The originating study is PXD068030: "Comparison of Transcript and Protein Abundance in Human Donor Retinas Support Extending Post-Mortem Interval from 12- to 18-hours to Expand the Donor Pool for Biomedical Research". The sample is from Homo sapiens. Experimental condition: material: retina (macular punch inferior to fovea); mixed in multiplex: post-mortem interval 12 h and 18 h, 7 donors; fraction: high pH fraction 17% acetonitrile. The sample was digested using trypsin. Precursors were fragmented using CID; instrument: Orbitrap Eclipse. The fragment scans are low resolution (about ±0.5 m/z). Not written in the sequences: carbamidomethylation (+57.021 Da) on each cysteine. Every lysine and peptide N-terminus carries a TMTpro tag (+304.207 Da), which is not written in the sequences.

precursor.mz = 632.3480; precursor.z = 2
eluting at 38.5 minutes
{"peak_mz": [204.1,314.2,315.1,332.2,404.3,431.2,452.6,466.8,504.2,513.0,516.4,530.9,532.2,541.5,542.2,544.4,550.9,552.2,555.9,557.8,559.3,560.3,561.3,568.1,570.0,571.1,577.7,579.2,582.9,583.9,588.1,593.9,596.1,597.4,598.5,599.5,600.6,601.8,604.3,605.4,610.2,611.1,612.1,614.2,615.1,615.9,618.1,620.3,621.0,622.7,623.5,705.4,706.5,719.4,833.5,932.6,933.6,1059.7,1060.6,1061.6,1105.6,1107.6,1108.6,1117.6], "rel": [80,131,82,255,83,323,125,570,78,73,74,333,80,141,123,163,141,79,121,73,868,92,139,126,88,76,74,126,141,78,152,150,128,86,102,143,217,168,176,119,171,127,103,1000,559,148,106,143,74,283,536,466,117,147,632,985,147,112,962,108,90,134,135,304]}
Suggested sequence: EGTIQVQGQ (prob. 99%)
Mods: only the fixed ones
Formula: C47[13C]7H91N13[15N]2O19
Theoretical neutral mass: 1262.6791 Da
Intensity explained: 44%
Bonds covered: 5 of 8
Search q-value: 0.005
From protein: Putative protein-lysine deacylase ABHD14B (ABHD14B, Q96IU4)
Protein positions: 9-17
Measured neutral mass: 1262.681 Da
Termini: one end was not made by the enzyme
Order not shown by the fragments: E1-I4
Ion assignments: 204.1 = y2, 332.2 = y3, 431.2 = y4, 559.3 = y5, 705.4 = b4, 833.5 = b5, 932.6 = b6, 1060.6 = b7, 1117.6 = b8, 314.2 = y3-18, 542.2 = y5-17, 623.5 = precursor-18^2+, 560.3 = y5 isotope, 706.5 = b4 isotope, 933.6 = b6 isotope, 1061.6 = b7 isotope